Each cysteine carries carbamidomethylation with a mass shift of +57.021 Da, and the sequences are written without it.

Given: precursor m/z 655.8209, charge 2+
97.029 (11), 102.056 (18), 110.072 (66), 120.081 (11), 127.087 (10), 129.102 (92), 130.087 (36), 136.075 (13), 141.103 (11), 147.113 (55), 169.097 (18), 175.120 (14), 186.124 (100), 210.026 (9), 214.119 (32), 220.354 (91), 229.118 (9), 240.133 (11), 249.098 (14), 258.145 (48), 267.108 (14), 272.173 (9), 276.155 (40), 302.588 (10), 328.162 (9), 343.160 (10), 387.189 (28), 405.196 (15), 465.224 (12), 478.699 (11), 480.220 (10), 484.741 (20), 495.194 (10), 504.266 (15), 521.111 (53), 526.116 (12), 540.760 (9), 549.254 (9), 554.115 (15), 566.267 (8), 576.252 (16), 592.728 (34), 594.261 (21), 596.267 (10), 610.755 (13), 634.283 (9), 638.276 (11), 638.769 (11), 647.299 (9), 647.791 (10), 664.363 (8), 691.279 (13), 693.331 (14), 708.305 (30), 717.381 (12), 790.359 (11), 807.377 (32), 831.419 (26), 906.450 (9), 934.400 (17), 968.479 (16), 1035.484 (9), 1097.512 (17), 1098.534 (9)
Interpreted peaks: y1 +K 147.113, y2 +E 276.155, y3 +E 405.196, y4 +V 504.266, y6 +NV 717.381, y7 +N 831.419, y8 +H 968.479, y8++ 484.741, y9 +E 1097.512, b2 +NV 214.119, b3 +E 343.160, b4 +H 480.220, b5 +N 594.261, b6 +N 708.305, b7 +V 807.377, b8 +V 906.450, b9 +E 1035.484, y1-H2O 129.102, y1-NH3 130.087, y2-H2O 258.145, y3-H2O 387.189, b5-H2O 576.252, b6-NH3 691.279, a2 186.124, a5 566.267, parent-NH3++ 647.299, int VE 229.118, int EH-H2O 249.098, int EH 267.108, int NNV 328.162, int EHNN 495.194, imm(E) 102.056, imm(H) 110.072
Matches: {"NVEHNNVVEEK": 0.99}
Modified residues: none | Chemical formula: C54H87N17O21 | Monoisotopic mass: 1309.6262 Da | Error: +0.8 ppm | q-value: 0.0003 | Taxon: Plasmodium falciparum | Precursor neutral mass: 1309.627 Da | Order not fixed by the main ion series: N1-V2

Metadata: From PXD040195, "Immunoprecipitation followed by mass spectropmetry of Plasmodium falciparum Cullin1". The sample was sourced from Plasmodium falciparum 3D7. Sample details: material: parasite lysate (asexual erythrocytic stages); genotype: GFP-expressing control; treatment: GFP-Trap immunoprecipitation; time: asynchronous culture; medium: RPMI 1640-albumax with human erythrocytes; extract: GFP-Trap eluate, in-gel tryptic digest. enzyme=trypsin. Instrument: Q Exactive HF; fragmentation: HCD.